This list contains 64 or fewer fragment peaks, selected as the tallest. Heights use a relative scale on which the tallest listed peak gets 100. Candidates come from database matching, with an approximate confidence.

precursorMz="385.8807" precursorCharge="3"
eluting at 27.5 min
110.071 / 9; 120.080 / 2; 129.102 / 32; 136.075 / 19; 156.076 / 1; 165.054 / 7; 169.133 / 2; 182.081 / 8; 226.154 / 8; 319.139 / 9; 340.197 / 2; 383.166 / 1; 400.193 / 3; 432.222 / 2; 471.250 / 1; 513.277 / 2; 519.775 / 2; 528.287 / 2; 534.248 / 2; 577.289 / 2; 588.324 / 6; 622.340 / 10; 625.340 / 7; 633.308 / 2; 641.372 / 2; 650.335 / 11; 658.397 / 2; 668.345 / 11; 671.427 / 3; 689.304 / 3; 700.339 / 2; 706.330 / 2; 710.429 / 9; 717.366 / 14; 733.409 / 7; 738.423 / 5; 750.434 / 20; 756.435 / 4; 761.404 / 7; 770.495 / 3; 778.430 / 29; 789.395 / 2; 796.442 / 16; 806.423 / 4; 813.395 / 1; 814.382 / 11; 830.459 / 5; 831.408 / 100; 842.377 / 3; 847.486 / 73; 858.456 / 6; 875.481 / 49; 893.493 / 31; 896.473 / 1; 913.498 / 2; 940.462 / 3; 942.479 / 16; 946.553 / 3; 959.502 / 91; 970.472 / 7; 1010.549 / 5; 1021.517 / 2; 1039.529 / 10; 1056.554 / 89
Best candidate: VPKNERLHY (0.99)
PTMs: none; Molecular formula: C52H82N16O14; Monoisotopic mass: 1154.6196 Da; Intensity explained: 52%; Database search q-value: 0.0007; Source protein: RNA cytosine C(5)-methyltransferase NSUN2 (NSUN2, Q08J23); Order not fixed by the main ion series: none
Peaks accounted for:
110.071 / 9 "immonium H"; 120.080 / 2 "?"; 129.102 / 32 "?"; 136.075 / 19 "immonium Y"; 156.076 / 1 "?"; 165.054 / 7 "?"; 169.133 / 2 "a_2"; 182.081 / 8 "y_1"; 226.154 / 8 "int(PK)"; 319.139 / 9 "y_2"; 340.197 / 2 "int(PKN)"; 383.166 / 1 "?"; 400.193 / 3 "int(NER)"; 432.222 / 2 "y_3"; 471.250 / 1 "y_7-H2O 2+"; 513.277 / 2 "int(NERL)"; 519.775 / 2 "y_8-H2O 2+"; 528.287 / 2 "int(KNER)"; 534.248 / 2 "?"; 577.289 / 2 "?"; 588.324 / 6 "y_4"; 622.340 / 10 "?"; 625.340 / 7 "int(PKNER)"; 633.308 / 2 "?"; 641.372 / 2 "?"; 650.335 / 11 "?"; 658.397 / 2 "?"; 668.345 / 11 "?"; 671.427 / 3 "?"; 689.304 / 3 "?"; 700.339 / 2 "y_5-NH3"; 706.330 / 2 "?"; 710.429 / 9 "?"; 717.366 / 14 "y_5"; 733.409 / 7 "?"; 738.423 / 5 "int(PKNERL)"; 750.434 / 20 "?"; 756.435 / 4 "?"; 761.404 / 7 "?"; 770.495 / 3 "?"; 778.430 / 29 "?"; 789.395 / 2 "?"; 796.442 / 16 "?"; 806.423 / 4 "?"; 813.395 / 1 "y_6-H2O"; 814.382 / 11 "y_6-NH3"; 830.459 / 5 "?"; 831.408 / 100 "y_6"; 842.377 / 3 "?"; 847.486 / 73 "?"; 858.456 / 6 "?"; 875.481 / 49 "?"; 893.493 / 31 "?"; 896.473 / 1 "?"; 913.498 / 2 "?"; 940.462 / 3 "?"; 942.479 / 16 "y_7-NH3"; 946.553 / 3 "?"; 959.502 / 91 "y_7"; 970.472 / 7 "?"; 1010.549 / 5 "?"; 1021.517 / 2 "?"; 1039.529 / 10 "y_8-NH3"; 1056.554 / 89 "y_8"

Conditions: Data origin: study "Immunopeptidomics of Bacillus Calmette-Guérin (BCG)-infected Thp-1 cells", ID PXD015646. PMA-differentiated THP-1 cells infected with BCG-GFP; lysis, immunoprecipitation with W6/32 (HLA class I), acid elution, RP-HPLC cleanup into two pooled fractions (odd/even); nanoLC-MS/MS on Orbitrap Fusion Lumos, HCD, searched with no enzyme specificity. Experimental condition: organism: Homo sapiens infected with Mycobacterium bovis BCG; strain: THP-1; material: macrophage-like cells (PMA-differentiated); treatment: infection with BCG-GFP; extract: HLA class I-bound peptides (W6/32 immunoprecipitation); fraction: pooled even HPLC fractions. No protease digestion was performed before the peptides were measured. The peptides were measured on Orbitrap Fusion Lumos.